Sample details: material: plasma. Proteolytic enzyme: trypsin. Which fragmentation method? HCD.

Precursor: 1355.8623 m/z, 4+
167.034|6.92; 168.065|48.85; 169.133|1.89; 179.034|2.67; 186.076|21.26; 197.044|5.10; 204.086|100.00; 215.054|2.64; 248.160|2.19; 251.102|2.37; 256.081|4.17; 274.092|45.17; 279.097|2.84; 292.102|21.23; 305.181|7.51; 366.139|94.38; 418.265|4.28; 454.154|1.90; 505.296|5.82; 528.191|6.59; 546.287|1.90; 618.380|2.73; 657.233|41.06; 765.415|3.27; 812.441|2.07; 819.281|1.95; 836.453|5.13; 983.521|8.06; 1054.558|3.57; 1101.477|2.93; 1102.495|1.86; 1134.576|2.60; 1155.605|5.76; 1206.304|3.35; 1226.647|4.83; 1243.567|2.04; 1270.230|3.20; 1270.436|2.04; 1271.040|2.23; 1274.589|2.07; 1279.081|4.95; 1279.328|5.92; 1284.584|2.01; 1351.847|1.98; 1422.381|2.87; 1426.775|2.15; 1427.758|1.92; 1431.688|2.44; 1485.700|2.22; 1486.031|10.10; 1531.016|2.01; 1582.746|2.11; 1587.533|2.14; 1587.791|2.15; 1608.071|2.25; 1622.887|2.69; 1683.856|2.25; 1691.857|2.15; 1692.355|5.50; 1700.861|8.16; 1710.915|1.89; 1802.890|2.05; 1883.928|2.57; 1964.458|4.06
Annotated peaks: y2 248.160, y3 305.181, y4 418.265, y5 505.296, y6 618.380, y7 765.415, y8 836.453, y9 983.521, y10 1054.558, y11 1155.605, y12 1226.647, y16 1622.887, HexNAc-2H2O oxonium 168.065, HexNAc-H2O oxonium 186.076, HexNAc oxonium 204.086, HexHexNAc oxonium 366.139, Hex2HexNAc oxonium 528.191, Y1(2+) 1700.861, Y4(2+) 1964.458
Putative IDs:
- QLAHQSNSTNIFFSPVSIATAFAM[+15.9949]LSLGTK, glycosylated (about 2223 Da of glycan, composition uncertain) (strong, 90%)